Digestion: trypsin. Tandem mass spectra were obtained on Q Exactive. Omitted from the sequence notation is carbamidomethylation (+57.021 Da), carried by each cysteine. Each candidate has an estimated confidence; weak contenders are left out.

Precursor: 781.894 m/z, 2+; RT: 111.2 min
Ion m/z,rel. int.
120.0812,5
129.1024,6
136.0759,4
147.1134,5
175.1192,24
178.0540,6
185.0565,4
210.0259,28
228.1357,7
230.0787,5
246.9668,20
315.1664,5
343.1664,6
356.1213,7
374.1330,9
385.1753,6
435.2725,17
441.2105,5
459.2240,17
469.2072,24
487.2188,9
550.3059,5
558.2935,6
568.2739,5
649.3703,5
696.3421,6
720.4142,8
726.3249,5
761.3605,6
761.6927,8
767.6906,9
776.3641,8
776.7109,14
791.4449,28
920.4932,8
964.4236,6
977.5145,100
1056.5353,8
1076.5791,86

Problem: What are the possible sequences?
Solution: GSDGGIVGEAAVDFIR
How sure: 99%
Lower-ranked matches: nothing close

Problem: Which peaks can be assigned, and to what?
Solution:
  175.12 y1
  435.27 y3
  550.31 y4
  649.37 y5
  720.41 y6
  791.44 y7
  920.49 y8
  977.51 y9
  1076.58 y10
  374.13 b5
  487.22 b6
  356.12 b5-H2O
  469.21 b6-H2O
  568.27 b7-H2O
  459.22 a6
  228.14 int. GGI
  230.08 int. DGG
  343.17 int. DGGI
  120.08 F immonium

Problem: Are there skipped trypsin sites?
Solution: None present.